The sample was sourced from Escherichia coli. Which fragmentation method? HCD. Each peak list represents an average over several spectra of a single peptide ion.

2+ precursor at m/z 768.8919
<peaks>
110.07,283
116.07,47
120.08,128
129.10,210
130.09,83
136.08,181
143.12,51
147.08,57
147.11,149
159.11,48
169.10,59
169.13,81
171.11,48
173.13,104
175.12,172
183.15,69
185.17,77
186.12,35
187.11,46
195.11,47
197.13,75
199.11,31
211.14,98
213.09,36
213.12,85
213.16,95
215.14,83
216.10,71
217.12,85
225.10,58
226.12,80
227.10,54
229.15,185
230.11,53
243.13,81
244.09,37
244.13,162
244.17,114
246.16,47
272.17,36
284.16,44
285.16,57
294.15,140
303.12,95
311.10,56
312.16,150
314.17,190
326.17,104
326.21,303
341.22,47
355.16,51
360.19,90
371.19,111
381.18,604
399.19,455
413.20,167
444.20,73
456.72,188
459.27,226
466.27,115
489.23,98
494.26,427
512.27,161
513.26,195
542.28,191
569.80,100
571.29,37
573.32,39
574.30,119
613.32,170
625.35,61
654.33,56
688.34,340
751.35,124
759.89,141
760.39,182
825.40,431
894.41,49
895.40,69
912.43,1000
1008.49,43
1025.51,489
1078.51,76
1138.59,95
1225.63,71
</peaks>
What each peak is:
y8 912.43
b4-H2O 381.18
y9 1025.51
b4 399.19
y7 825.40
b5-H2O 494.26
y6 688.34
H immonium 110.07
y4 459.27
y9++ 513.26
y8++ 456.72
parent-NH3++ 760.39
y1 175.12
y11++ 613.32
y7++ 413.20
b5 512.27
b3 312.16
parent-H2O++ 759.89
b3-H2O 294.15
y5 574.30
a4 371.19
y10++ 569.80
y10 1138.59
y3 360.19
b10 1078.51
y11 1225.63
y8-NH3 895.40
b6 625.35
internal VS-H2O 169.10
internal SH 225.10
internal VNA 285.16
y8-H2O 894.41
internal VS-CO 159.11
y2 246.16
internal VS 187.11
a3 284.16
y9-NH3 1008.49
b2 213.09
Sequence: Q(pyro)TVSLLSHNDVNAR, probability 99%
Mods: cyclisation to pyroglutamate on Q1; Elemental formula: C64H105N21O23; Residues the ladder does not order: Q1-T2